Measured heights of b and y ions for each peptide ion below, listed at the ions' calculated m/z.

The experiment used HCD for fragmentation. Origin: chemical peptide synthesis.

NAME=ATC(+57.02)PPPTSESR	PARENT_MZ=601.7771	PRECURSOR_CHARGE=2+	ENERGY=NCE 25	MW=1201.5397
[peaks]
> 173.092 (25) = b2
> 175.119 (2) = y1
> 262.151 (22) = y2
> 333.123 (144) = b3
> 338.667 (11) = y6^2+
> 387.193 (125) = y7^2+
> 391.194 (2) = y3
> 430.175 (27) = b4
> 435.719 (940) = y8^2+
> 478.226 (9) = y4
> 515.735 (692) = y9^2+
> 527.228 (8) = b5
> 566.259 (10) = y10^2+
> 579.273 (7) = y5
> 676.326 (51) = y6
> 725.329 (2) = b7
> 773.379 (195) = y7
> 870.432 (1000) = y8
> 941.403 (2) = b9
> 1030.462 (46) = y9
//

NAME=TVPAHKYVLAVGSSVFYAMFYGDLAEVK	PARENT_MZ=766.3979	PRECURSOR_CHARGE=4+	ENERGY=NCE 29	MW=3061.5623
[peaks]
> 147.113 (197) = y1
> 201.123 (306) = b2
> 246.181 (142) = y2
> 375.224 (96) = y3
> 446.261 (97) = y4
> 447.732 (112) = y8^2+
> 521.266 (70) = y9^2+
> 559.345 (128) = y5
> 586.786 (40) = y10^2+
> 607.330 (56) = b17^3+
> 674.372 (177) = y6
> 705.891 (137) = b14^2+
> 731.393 (1000) = y7
> 755.425 (220) = b15^2+
> 797.430 (51) = b7
> 828.959 (409) = b16^2+
> 835.415 (62) = b23^3+
> 894.457 (892) = y8
> 910.491 (177) = b17^2+
> 946.009 (317) = b18^2+
> 1011.529 (139) = b19^2+
> 1041.525 (489) = y9
> 1133.577 (83) = y21^2+
> 1172.566 (241) = y10
> 1243.603 (105) = y11
//

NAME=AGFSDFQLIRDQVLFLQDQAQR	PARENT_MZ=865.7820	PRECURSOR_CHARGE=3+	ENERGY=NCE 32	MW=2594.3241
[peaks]
> 129.066 (51) = b2
> 175.119 (254) = y1
> 276.134 (232) = b3
> 303.178 (97) = y2
> 363.166 (82) = b4
> 373.183 (15) = y6^2+
> 374.215 (143) = y3
> 429.725 (42) = y7^2+
> 478.193 (137) = b5
> 502.273 (788) = y4
> 568.298 (50) = b10^2+
> 617.300 (521) = y5
> 625.262 (55) = b6
> 625.812 (99) = b11^2+
> 689.841 (209) = b12^2+
> 730.878 (24) = y12^2+
> 739.375 (118) = b13^2+
> 745.359 (882) = y6
> 753.320 (65) = b7
> 795.917 (17) = b14^2+
> 808.929 (430) = y13^2+
> 858.443 (802) = y7
> 865.471 (388) = y14^2+
> 866.404 (154) = b8
> 922.013 (404) = y15^2+
> 979.488 (78) = b9
> 986.042 (406) = y16^2+
> 1005.511 (1000) = y8
> 1059.576 (559) = y17^2+
> 1117.090 (352) = y18^2+
> 1118.595 (630) = y9
> 1135.589 (62) = b10
> 1160.606 (518) = y19^2+
> 1217.664 (116) = y10
> 1234.140 (44) = y20^2+
> 1250.616 (116) = b11
> 1262.651 (35) = y21^2+
> 1345.722 (57) = y11
> 1378.675 (135) = b12
> 1460.749 (62) = y12
> 1477.743 (126) = b13
> 1590.828 (58) = b14
> 1737.896 (25) = b15
//

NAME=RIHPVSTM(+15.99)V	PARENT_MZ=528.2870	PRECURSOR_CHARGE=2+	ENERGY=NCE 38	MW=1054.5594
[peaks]
> 118.086 (35) = y1
> 252.656 (104) = b4^2+
> 265.122 (274) = y2
> 270.192 (93) = b2
> 302.190 (280) = b5^2+
> 345.706 (143) = b6^2+
> 366.169 (73) = y3
> 396.230 (67) = b7^2+
> 407.251 (1000) = b3
> 450.236 (23) = y8^2+
> 453.201 (26) = y4
> 469.747 (18) = b8^2+
> 504.304 (51) = b4
> 603.373 (378) = b5
> 649.323 (53) = y6
> 690.405 (125) = b6
> 791.452 (142) = b7
> 938.488 (27) = b8
//

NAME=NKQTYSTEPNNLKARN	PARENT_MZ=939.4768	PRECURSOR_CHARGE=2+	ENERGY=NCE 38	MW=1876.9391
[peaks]
> 243.145 (353) = b2
> 360.199 (317) = y3
> 371.204 (386) = b3
> 926.517 (1000) = y8
> 1055.559 (263) = y9
> 1156.607 (265) = y10
> 1243.639 (675) = y11
> 1406.702 (410) = y12
> 1507.750 (715) = y13
//

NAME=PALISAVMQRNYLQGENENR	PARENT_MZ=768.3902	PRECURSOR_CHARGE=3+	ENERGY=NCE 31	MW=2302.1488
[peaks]
> 169.097 (566) = b2
> 175.119 (83) = y1
> 282.181 (585) = b3
> 289.162 (72) = y2
> 395.265 (64) = b4
> 532.247 (34) = y4
> 718.311 (78) = y6
> 760.864 (24) = y12^2+
> 826.384 (167) = y13^2+
> 846.370 (75) = y7
> 875.918 (215) = y14^2+
> 911.437 (239) = y15^2+
> 954.953 (1000) = y16^2+
> 1011.495 (489) = y17^2+
> 1068.037 (357) = y18^2+
> 1103.555 (241) = y19^2+
//

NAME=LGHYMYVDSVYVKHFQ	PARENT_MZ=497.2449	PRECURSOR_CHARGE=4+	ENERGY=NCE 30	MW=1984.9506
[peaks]
> 147.076 (456) = y1
> 171.113 (20) = b2
> 187.104 (106) = y4^3+
> 216.106 (13) = y3^2+
> 236.121 (8) = b4^2+
> 294.145 (257) = y2
> 301.641 (26) = b5^2+
> 308.172 (245) = b3
> 329.687 (38) = y5^2+
> 383.173 (61) = b6^2+
> 407.880 (16) = y10^3+
> 411.219 (363) = y6^2+
> 431.204 (327) = y3
> 460.753 (181) = y7^2+
> 471.235 (213) = b4
> 504.269 (311) = y8^2+
> 533.737 (17) = b9^2+
> 559.299 (351) = y4
> 561.783 (1000) = y9^2+
> 602.276 (487) = b5
> 611.317 (410) = y10^2+
> 624.963 (95) = y15^3+
> 658.367 (340) = y5
> 692.848 (160) = y11^2+
> 758.369 (35) = y12^2+
> 765.339 (509) = b6
> 821.430 (552) = y6
> 839.900 (43) = y13^2+
> 864.407 (37) = b7
> 920.499 (52) = y7
> 979.434 (11) = b8
> 1007.531 (55) = y8
> 1066.466 (15) = b9
> 1122.558 (65) = y9
//

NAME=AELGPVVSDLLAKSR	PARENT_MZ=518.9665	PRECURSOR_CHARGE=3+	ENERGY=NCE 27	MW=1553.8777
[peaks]
> 175.119 (8) = y1
> 201.087 (628) = b2
> 231.145 (3) = y4^2+
> 262.151 (21) = y2
> 287.687 (4) = y5^2+
> 314.171 (81) = b3
> 344.229 (19) = y6^2+
> 371.193 (64) = b4
> 390.246 (23) = y3
> 401.743 (6) = y7^2+
> 445.259 (58) = y8^2+
> 461.283 (39) = y4
> 468.245 (1) = b5
> 494.793 (135) = y9^2+
> 544.327 (47) = y10^2+
> 567.314 (4) = b6
> 574.367 (24) = y5
> 592.854 (593) = y11^2+
> 621.364 (1000) = y12^2+
> 666.382 (2) = b7
> 677.906 (907) = y13^2+
> 687.451 (24) = y6
> 742.428 (28) = y14^2+
> 802.478 (18) = y7
> 868.441 (2) = b9
> 889.510 (76) = y8
> 981.525 (2) = b10
> 988.579 (47) = y9
> 1087.647 (8) = y10
//

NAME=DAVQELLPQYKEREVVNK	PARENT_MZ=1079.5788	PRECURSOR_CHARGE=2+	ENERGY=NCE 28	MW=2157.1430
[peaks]
> 147.113 (24) = y1
> 187.071 (82) = b2
> 261.156 (255) = y2
> 286.140 (201) = b3
> 360.224 (203) = y3
> 414.198 (142) = b4
> 459.293 (70) = y4
> 543.241 (705) = b5
> 588.335 (36) = y5
> 656.325 (855) = b6
> 695.378 (253) = y11^2+
> 744.436 (121) = y6
> 751.920 (105) = y12^2+
> 769.409 (441) = b7
> 808.462 (137) = y13^2+
> 850.436 (52) = b14^2+
> 872.983 (123) = y14^2+
> 873.479 (172) = y7
> 899.970 (86) = b15^2+
> 937.013 (323) = y15^2+
> 949.505 (315) = b16^2+
> 986.547 (179) = y16^2+
> 1001.574 (116) = y8
> 1006.526 (371) = b17^2+
> 1022.065 (556) = y17^2+
> 1164.637 (109) = y9
> 1389.749 (1000) = y11
> 1502.833 (93) = y12
//

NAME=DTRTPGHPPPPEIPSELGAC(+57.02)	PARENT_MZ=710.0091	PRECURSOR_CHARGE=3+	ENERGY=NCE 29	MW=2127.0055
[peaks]
> 179.048 (1000) = y1
> 217.082 (8) = b2
> 250.086 (173) = y2
> 286.145 (9) = b5^2+
> 307.107 (103) = y3
> 373.183 (8) = b3
> 383.186 (13) = b7^2+
> 420.191 (56) = y4
> 431.712 (15) = b8^2+
> 474.231 (12) = b4
> 480.238 (17) = b9^2+
> 528.765 (9) = b10^2+
> 628.305 (19) = b6
> 641.812 (145) = b12^2+
> 698.354 (457) = b13^2+
> 733.319 (65) = y7
> 746.881 (13) = b14^2+
> 765.364 (326) = b7
> 790.397 (51) = b15^2+
> 846.403 (56) = y8
> 854.918 (291) = b16^2+
> 862.417 (37) = b8
> 911.460 (69) = b17^2+
> 939.971 (130) = b18^2+
> 959.469 (16) = b9
> 975.489 (111) = b19^2+
> 1056.522 (6) = b10
> 1282.617 (17) = b12
> 1395.702 (43) = b13
//

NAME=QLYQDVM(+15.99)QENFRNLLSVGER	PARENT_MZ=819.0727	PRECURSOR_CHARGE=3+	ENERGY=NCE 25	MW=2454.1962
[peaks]
> 175.119 (65) = y1
> 242.150 (230) = b2
> 405.213 (113) = b3
> 547.283 (74) = y5
> 652.857 (105) = y11^2+
> 660.367 (74) = y6
> 717.378 (82) = y12^2+
> 781.408 (157) = y13^2+
> 854.925 (256) = y14^2+
> 904.460 (390) = y15^2+
> 961.973 (681) = y16^2+
> 1026.002 (449) = y17^2+
> 1107.534 (1000) = y18^2+
> 1164.076 (74) = y19^2+
//

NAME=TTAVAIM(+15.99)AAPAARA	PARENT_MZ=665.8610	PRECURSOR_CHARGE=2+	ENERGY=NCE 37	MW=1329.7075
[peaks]
> 203.103 (229) = b2
> 246.156 (70) = y2
> 274.140 (529) = b3
> 314.182 (64) = y7^2+
> 317.193 (71) = y3
> 373.208 (182) = b4
> 387.700 (35) = y8^2+
> 388.230 (36) = y4
> 444.242 (194) = y9^2+
> 444.245 (194) = b5
> 485.283 (1000) = y5
> 556.320 (551) = y6
> 557.329 (117) = b6
> 621.337 (30) = b13^2+
> 627.357 (817) = y7
> 774.393 (461) = y8
> 775.402 (112) = b8
> 887.477 (259) = y9
> 943.492 (28) = b10
> 958.514 (340) = y10
> 1057.582 (56) = y11
> 1128.619 (45) = y12
//

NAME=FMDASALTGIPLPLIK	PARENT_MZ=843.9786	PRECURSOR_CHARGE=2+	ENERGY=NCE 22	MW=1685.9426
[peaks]
> 147.113 (116) = y1
> 260.197 (48) = y2
> 394.143 (132) = b3
> 465.180 (117) = b4
> 470.334 (318) = y4
> 552.212 (94) = b5
> 623.249 (194) = b6
> 680.471 (1000) = y6
> 736.333 (230) = b7
> 793.555 (155) = y7
> 837.381 (204) = b8
> 850.576 (666) = y8
> 894.403 (89) = b9
> 951.624 (696) = y9
> 1007.487 (393) = b10
> 1064.708 (330) = y10
> 1135.745 (182) = y11
> 1217.623 (121) = b12
> 1222.777 (135) = y12
> 1293.814 (81) = y13
> 1408.841 (70) = y14
//